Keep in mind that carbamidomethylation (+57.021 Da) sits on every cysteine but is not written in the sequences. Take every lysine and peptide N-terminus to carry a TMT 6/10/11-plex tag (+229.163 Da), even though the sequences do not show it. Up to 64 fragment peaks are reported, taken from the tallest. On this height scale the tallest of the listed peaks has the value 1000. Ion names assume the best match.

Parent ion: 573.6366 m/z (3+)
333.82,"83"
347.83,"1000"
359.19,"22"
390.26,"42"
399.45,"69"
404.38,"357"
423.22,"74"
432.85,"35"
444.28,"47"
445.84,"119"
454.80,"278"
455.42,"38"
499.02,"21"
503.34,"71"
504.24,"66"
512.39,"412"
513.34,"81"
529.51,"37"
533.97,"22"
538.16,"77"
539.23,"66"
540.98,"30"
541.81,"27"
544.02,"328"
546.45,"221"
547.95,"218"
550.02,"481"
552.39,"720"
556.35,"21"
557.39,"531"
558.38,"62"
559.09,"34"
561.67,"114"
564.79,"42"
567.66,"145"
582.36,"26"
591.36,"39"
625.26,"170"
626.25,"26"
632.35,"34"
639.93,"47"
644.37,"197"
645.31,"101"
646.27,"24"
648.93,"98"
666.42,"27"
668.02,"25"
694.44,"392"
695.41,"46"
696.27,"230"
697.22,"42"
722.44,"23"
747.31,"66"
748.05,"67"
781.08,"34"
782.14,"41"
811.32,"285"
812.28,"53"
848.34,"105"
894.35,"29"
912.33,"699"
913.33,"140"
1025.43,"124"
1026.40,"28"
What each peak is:
y3: 423.22
y4: 538.16
y5: 625.26
y6: 696.27
y7: 811.32
y8: 912.33
y9: 1025.43
b2: 444.28
b3: 557.39
b4: 694.44
b4(2+): 347.83
b5(2+): 404.38
b6(2+): 454.80
b7(2+): 512.39
b8(2+): 547.95
b9(2+): 591.36
b10(2+): 648.93
b11(2+): 722.44
y8-H2O: 894.35
b6-H2O(2+): 445.84
prec-H2O(3+): 567.66
b3+i: 558.38
y5+i: 626.25
b4+i: 695.41
y6+i: 697.22
y7+i: 812.28
y8+i: 913.33
y9+i: 1026.40
Top candidate: ITLHITDASDM[Oxidation]TR (0.99)
PTMs: oxidation on M11
Share of listed intensity explained: 62%
Backbone bonds with an ion: 10 of 12
Protein match: Zinc finger protein ZPR1 (ZPR1, O75312)
Precursor neutral mass: 1717.888 Da
Order not fixed by the main ion series: I1-T2, T12-R13

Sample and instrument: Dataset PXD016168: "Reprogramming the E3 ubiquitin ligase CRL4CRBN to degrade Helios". Origin (species): Homo sapiens. Cleavage enzyme: trypsin. Mass spectrometer Orbitrap Fusion Lumos, fragmentation CID. Fragment masses are of low resolution, good to about 0.5 m/z.